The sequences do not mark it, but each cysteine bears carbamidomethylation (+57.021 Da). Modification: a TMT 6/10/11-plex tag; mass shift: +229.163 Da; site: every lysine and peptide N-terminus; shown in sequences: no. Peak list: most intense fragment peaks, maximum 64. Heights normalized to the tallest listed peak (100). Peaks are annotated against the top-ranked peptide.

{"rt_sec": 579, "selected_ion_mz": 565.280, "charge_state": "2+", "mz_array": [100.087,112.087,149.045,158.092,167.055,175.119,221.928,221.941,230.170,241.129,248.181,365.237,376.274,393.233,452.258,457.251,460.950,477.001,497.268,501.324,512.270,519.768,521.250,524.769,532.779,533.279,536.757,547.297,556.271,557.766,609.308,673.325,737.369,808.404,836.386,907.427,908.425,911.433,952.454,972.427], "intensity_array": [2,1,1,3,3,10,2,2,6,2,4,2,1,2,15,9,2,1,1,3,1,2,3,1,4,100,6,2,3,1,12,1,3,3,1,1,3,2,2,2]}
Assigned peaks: 112.087: Imm-R-17, 158.092: y_1-17, 175.119: y_1, 230.170: tag ion, 365.237: a_1, 393.233: b_1, 457.251: y_4-64, 521.250: y_4, 533.279: precursor-64^2, 556.271: precursor-18^2, 609.308: b_3, 673.325: y_6-64, 737.369: b_4, 808.404: b_5
Top candidate: YTDQAM[+15.9949]R
Match confidence: 99%
Modified residues: oxidation on M6
Calculated mass: 1128.5436 Da
Bonds covered: 5 of 6
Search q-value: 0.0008
Neutral mass: 1128.545 Da
Order taken from the database: T2-D3

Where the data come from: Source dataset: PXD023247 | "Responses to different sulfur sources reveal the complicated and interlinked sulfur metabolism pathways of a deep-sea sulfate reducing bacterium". The analysed material came from Oceanidesulfovibrio marinus. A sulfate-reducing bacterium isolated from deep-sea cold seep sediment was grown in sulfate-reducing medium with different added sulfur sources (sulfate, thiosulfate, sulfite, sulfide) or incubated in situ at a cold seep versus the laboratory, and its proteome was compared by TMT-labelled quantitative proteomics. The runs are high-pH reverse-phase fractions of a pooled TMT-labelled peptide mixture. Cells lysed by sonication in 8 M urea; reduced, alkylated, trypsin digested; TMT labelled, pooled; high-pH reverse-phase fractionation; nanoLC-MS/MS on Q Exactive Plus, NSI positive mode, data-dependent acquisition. Conditions of this sample: run type: fraction series; strain: CS1; material: cells. Proteolysis: trypsin. Instrument and fragmentation method: Q Exactive Plus, HCD.